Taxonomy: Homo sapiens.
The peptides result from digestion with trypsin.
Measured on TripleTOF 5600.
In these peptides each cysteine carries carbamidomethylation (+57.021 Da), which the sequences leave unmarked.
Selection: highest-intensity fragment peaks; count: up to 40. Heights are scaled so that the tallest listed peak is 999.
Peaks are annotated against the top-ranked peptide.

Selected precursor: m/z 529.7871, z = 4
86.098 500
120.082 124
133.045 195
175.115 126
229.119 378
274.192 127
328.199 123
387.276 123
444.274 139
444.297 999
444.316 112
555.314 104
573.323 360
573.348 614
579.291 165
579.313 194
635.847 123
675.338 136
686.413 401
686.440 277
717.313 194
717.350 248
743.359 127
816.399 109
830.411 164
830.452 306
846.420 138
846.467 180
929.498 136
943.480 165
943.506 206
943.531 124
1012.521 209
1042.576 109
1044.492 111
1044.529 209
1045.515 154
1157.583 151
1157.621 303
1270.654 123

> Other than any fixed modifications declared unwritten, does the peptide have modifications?
No, nothing to report.

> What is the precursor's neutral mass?
2115.119 Da, calculated as (m/z − 1.00728) × 4.

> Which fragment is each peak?
274.192 [y2 +VR], 387.276 [y3 +L], 444.297 [y4 +G], 573.348 [y5 +E], 686.413 [y6 +L], 846.467 [y7 +C], 229.119 [b2 +ID], 929.498 [b8], 1044.529 [b9 +D], 1157.583 [b10 +L], 579.291 [b10^2], 1270.654 [b11 +L], 635.847 [b11^2], 555.314 [y5-H2O], 86.098 [imm(L/I)], 133.045 [imm(C(cam))]

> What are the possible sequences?
IDVPANRYDLLCLEGLVR, probability 99%